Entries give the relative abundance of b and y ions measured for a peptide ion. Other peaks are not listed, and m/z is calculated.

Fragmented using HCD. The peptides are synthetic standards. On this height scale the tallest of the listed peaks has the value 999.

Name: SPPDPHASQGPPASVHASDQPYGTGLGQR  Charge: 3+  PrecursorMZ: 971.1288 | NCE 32
175.12 230 y1
185.09 540 b2
397.17 231 b4
474.75 90 y9++
530.30 123 y5
688.37 281 y7
702.32 158 b7
743.86 495 y14++
781.87 365 b16++
817.39 232 b17++
851.44 90 y8
917.41 148 b9
918.42 316 b19++
948.49 999 y9
969.48 328 y19++
974.43 177 b10
982.45 242 b20++
997.99 215 y20++
1076.55 672 y10
1105.53 278 y22++
1141.05 319 y23++
1191.58 184 y11
1209.58 185 y24++
1258.11 801 y25++
1278.61 683 y12
1326.61 103 b14
1349.64 521 y13
1425.68 147 b15
1486.70 241 y14

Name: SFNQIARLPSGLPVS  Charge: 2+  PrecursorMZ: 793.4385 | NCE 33
106.05 4 y1
205.12 77 y2
235.11 71 b2
302.17 999 y3
349.15 36 b3
409.22 15 b7++
415.26 22 y4
465.76 10 b8++
477.21 87 b4
514.29 13 b9++
557.80 5 b10++
586.31 98 b11++
590.29 37 b5
642.86 49 b12++
656.36 72 y7
661.33 7 b6
691.38 23 b13++
769.45 16 y8
817.43 153 b7
925.55 63 y9
930.52 132 b8
996.58 211 y10
1027.57 12 b9
1109.67 91 y11
1114.60 30 b10
1171.62 162 b11
1237.73 30 y12
1284.71 636 b12
1351.77 21 y13

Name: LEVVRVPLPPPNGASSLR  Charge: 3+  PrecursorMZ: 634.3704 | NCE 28
175.12 52 y1
243.13 68 b2
342.20 20 b3
348.72 37 b6++
397.25 36 b7++
401.21 63 y8++
449.74 340 y9++
453.79 72 b8++
498.27 991 y10++
502.32 168 b9++
550.84 73 b10++
590.33 83 y6
696.44 75 b6
704.37 51 y7
780.45 41 y15++
793.49 55 b7
801.42 395 y8
807.45 20 b16++
829.99 173 y16++
894.51 77 y17++
898.47 415 y9
906.58 999 b8
995.53 120 y10

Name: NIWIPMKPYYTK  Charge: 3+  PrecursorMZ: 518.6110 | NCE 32
147.11 138 y1
228.13 147 b2
248.16 58 y2
336.17 63 y5++
400.22 19 y6++
411.22 46 y3
414.21 38 b3
465.74 16 y7++
490.77 9 b8++
514.27 999 y8++
570.81 145 y9++
574.29 24 y4
663.85 32 y10++
671.34 386 y5
720.39 11 y11++
799.43 134 y6
930.48 73 y7
1027.53 468 y8
1140.61 14 y9

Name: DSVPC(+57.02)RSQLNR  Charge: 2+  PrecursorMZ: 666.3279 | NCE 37
175.12 370 y1
203.07 159 b2
289.16 36 y2
387.22 27 y6++
402.25 36 y3
515.76 194 y8++
565.30 37 y9++
608.81 999 y10++
617.34 118 y5
715.32 36 b6
930.41 38 b8
1030.52 24 y8
1043.49 54 b9
1157.54 77 b10

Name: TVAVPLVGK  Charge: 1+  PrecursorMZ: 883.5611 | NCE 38
147.11 126 y1
201.12 781 b2
204.13 374 y2
272.16 999 b3
303.20 581 y3
371.23 73 b4
416.29 160 y4
513.34 596 y5

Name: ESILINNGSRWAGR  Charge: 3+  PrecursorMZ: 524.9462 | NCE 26
175.12 31 y1
217.08 41 b2
232.14 6 y2
330.17 42 b3
366.70 7 y6++
395.21 24 y7++
452.23 52 y8++
489.26 9 y4
509.25 806 y9++
565.79 999 y10++
622.34 759 y11++
678.88 185 y12++
722.39 49 y13++

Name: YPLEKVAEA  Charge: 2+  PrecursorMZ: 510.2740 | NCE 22
219.10 36 y2
261.12 165 b2
290.13 15 y3
374.21 39 b3
380.22 60 y7++
401.23 13 b7++
428.74 999 y8++
465.75 207 b8++
503.25 35 b4
517.30 49 y5
646.34 122 y6
730.41 35 b6
759.42 374 y7
801.45 83 b7
856.48 167 y8
930.49 43 b8

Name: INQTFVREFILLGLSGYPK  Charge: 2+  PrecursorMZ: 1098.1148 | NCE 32
147.11 124 y1
244.17 999 y2
407.23 105 y3
464.25 78 y4
551.28 113 y5
624.84 44 b10++
664.37 42 y6
681.38 67 b11++
721.39 92 y7
834.47 46 y8
947.56 36 y9
1135.59 51 b9
1361.76 112 b11
1474.84 75 b12
1531.86 48 b13

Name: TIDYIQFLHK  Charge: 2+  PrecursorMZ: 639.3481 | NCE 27
147.11 51 y1
215.14 315 b2
284.17 151 y2
330.17 261 b3
393.24 12 y6++
397.26 52 y3
474.77 39 y7++
493.23 95 b4
532.28 236 y8++
544.32 108 y4
588.82 67 y9++
606.31 26 b5
672.38 202 y5
734.37 11 b6
785.47 231 y6
881.44 14 b7
948.53 195 y7
994.52 10 b8
1063.56 999 y8
1131.58 27 b9
1176.64 11 y9